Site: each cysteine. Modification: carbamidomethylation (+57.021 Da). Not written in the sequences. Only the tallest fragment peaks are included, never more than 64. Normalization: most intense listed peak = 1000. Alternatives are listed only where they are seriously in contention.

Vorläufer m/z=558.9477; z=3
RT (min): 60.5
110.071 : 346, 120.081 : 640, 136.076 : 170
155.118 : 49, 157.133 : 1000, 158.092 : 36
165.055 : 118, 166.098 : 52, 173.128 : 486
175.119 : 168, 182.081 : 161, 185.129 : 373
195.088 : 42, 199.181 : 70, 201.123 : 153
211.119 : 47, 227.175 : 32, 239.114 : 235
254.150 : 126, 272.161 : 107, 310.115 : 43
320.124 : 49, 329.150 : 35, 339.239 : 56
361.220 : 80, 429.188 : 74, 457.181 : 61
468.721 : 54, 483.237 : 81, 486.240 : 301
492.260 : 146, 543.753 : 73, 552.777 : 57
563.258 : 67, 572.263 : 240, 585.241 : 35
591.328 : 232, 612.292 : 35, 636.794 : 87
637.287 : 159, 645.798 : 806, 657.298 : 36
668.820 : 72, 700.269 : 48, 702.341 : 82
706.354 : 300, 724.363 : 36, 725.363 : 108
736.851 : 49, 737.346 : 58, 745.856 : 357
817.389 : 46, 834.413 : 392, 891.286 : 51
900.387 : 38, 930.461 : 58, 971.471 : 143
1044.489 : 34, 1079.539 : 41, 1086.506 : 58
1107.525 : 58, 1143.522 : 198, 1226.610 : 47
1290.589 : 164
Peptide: ALSIFGDHQDVMSVR
Confidence: high
Chemical formula: C72H115N21O23S
Calculated monoisotopic mass: 1673.8195 Da
Intensity explained: 79%
Backbone bonds with an ion: 12 of 14
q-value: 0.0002
From protein: Pyruvate:ferredoxin oxidoreductase (nifJ, A0A857DFJ8)
Position in protein: 119-133
Species: Dehalobacter restrictus
Neutral mass: 1673.821 Da
What each peak is: imm(H) (110.071) | imm(F) (120.081) | a2 (157.133) | y1-17 (158.092) | int LS-28 (173.128) | y1 (175.119) | b2 (185.129) | int LS (201.123) | b3-18 (254.150) | b3 (272.161) | int GDH (310.115) | int FGD (320.124) | y3 (361.220) | int FGDH (457.181) | y8^2 (486.240) | y4 (492.260) | y9^2 (543.753) | y10-18^2 (563.258) | y10^2 (572.263) | y5 (591.328) | y11-18^2 (636.794) | y11-17^2 (637.287) | y11^2 (645.798) | y12^2 (702.341) | y6 (706.354) | y13-18^2 (736.851) | y13-17^2 (737.346) | y13^2 (745.856) | y7-17 (817.389) | y7 (834.413) | y8 (971.471) | y9 (1086.506) | y10 (1143.522) | y11 (1290.589)

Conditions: The digestion used trypsin. The fragmentation method was HCD, and the measurements were made on Orbitrap Exploris 480.